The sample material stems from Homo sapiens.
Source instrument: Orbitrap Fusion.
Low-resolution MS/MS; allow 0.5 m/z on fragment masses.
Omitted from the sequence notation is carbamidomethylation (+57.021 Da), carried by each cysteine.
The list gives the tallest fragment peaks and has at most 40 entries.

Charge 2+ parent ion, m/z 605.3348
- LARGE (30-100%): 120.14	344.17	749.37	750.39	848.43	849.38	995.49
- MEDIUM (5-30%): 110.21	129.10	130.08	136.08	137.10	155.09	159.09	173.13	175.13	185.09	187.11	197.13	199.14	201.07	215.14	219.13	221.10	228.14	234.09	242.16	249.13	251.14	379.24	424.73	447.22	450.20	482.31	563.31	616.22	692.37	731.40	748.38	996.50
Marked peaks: 185.09 [y_1] | 242.16 [y_2] | 379.24 [y_3] | 450.20 [y_4] | 563.31 [y_5] | 692.37 [y_6] | 749.37 [y_7] | 848.43 [y_8] | 424.73 [y_8++] | 995.49 [y_9] | 215.14 [b_2] | 731.40 [y_7-H2O] | 197.13 [b_2-H2O] | 344.17 [b_3-H2O] | 187.11 [a_2] | 120.14 [imm. F] | 750.39 [y_7 iso1] | 996.50 [y_9 iso1]
Assignment: LTFVGELAHGR(+10.01) - very strong, 99%
Elemental formula: C48[13C]6H86N12[15N]4O15; Theoretical neutral mass: 1208.6541 Da; Error: +0.8 ppm; Matched intensity: 60%; Bond coverage: 9 of 10; Protein match: Endoplasmic reticulum mannosyl-oligosaccharide 1,2-alpha-mannosidase (MAN1B1, Q9UKM7); Position in protein: 507-517; Residues whose order the peaks leave open: L1-T2